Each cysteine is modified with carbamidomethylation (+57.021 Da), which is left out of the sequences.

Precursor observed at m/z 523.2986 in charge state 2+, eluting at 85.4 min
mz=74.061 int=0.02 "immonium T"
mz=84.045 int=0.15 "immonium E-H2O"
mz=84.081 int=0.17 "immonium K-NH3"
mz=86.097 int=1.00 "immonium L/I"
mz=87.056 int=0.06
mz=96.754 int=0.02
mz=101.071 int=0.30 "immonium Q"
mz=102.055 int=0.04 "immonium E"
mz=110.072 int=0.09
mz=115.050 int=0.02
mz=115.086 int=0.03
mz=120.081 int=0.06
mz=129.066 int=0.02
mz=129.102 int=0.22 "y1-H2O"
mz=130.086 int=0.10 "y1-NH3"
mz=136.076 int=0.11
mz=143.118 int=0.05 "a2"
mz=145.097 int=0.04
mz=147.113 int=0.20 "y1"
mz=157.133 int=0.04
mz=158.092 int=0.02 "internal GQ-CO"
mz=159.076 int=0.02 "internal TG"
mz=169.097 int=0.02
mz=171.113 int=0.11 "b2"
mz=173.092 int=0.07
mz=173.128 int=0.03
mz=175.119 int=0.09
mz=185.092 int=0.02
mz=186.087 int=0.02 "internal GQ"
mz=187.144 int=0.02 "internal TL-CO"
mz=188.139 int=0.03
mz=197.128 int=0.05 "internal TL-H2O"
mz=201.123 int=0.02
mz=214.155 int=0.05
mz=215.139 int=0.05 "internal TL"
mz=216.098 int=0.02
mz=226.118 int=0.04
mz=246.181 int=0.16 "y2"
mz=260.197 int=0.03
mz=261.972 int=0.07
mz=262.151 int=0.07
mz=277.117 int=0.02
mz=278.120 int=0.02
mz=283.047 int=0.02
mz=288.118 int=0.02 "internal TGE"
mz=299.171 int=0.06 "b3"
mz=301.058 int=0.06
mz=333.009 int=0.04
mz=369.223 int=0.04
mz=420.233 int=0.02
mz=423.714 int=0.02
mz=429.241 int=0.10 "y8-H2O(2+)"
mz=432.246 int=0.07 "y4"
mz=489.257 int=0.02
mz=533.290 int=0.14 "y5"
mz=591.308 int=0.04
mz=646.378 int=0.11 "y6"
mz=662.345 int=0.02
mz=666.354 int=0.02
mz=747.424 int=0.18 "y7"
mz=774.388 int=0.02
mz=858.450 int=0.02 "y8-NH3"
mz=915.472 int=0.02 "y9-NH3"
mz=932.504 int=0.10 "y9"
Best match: LGQTLTGEVK, 0.99
Modified residues: none
Formula: C45H80N12O16
Calculated monoisotopic mass: 1044.5815 Da
Precursor error: +1.1 ppm
From protein: Peptidase M3A/M3B catalytic domain-containing protein (TRIADDRAFT_22587, B3RQH1)
Protein positions: 115-124

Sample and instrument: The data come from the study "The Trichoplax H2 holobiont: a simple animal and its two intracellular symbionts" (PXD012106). The specimen is from Trichoplax sp. H2. The sample: material: whole animals. Cleavage enzyme: trypsin. The instrument in this experiment was Q Exactive; ions were fragmented by HCD.